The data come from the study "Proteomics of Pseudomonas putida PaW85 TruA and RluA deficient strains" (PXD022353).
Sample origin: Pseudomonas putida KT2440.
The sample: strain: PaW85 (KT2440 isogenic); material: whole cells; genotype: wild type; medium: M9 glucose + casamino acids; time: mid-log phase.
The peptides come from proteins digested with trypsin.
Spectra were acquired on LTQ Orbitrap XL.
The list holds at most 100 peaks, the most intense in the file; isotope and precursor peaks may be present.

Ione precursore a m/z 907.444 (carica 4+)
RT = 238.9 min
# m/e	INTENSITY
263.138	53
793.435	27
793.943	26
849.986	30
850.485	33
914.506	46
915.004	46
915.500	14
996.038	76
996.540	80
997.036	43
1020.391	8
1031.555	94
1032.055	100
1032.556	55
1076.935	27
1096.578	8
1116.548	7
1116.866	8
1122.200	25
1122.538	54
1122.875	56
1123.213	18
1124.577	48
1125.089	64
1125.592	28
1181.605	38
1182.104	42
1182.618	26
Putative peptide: YVLDKGEDC[+57.0215]GQNGEAYELSLADRWIISQLQR
Confidence: probable
Modified residues: carbamidomethylation on C9
Elemental formula: C157H244N44O53S
Share of listed intensity explained: 85%
Bond coverage: 8 of 30
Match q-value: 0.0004
Species: Pseudomonas putida
Measured neutral mass: 3625.747 Da
Order not shown by the fragments: Y1-V2, L3-Q11, G13-E14, S19-R31
Annotated peaks: 263.138 b2, 793.435 y13^2, 793.943 y13^2 M+1, 849.986 y14^2, 850.485 y14^2 M+1, 914.506 y15^2, 915.004 y15^2 M+1, 915.500 y15^2 M+2, 996.038 y16^2, 996.540 y16^2 M+1, 997.036 y16^2 M+2, 1031.555 y17^2, 1032.055 y17^2 M+1, 1032.556 y17^2 M+2, 1122.200 y29^3, 1122.538 y29^3 M+1, 1122.875 y29^3 M+2, 1123.213 y29^3 M+3, 1124.577 y19^2, 1181.605 y20^2, 1182.104 y20^2 M+1